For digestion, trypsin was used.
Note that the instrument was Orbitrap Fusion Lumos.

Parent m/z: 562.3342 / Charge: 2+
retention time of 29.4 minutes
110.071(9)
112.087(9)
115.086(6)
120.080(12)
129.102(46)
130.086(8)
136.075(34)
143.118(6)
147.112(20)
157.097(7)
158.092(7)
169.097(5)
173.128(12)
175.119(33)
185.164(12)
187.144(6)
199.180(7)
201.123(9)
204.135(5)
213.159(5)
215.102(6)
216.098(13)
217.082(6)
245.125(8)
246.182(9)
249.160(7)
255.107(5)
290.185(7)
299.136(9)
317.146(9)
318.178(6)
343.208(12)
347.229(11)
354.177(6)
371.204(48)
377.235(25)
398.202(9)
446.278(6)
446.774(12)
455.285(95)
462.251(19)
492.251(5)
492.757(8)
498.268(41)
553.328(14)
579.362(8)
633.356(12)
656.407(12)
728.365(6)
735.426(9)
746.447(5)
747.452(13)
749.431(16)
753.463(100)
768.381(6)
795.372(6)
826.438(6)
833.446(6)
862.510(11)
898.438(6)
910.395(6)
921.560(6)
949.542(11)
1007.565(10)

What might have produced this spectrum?
VN(deam)RPPIALSR [very strong]

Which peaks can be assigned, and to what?
175.119,y_1
446.278,y_4
656.407,y_6
753.463,y_7
377.235,y_7++
455.285,y_8++
215.102,b_2
371.204,b_3
749.431,b_7
862.510,b_8
949.542,b_9
158.092,y_1-NH3
245.125,y_2-NH3
446.774,y_8-NH3++
1007.565,y_9-NH3
354.177,b_3-NH3
343.208,a_3
553.328,precursor-H2O++
173.128,int LS-CO
201.123,int LS
112.087,immonium R-NH3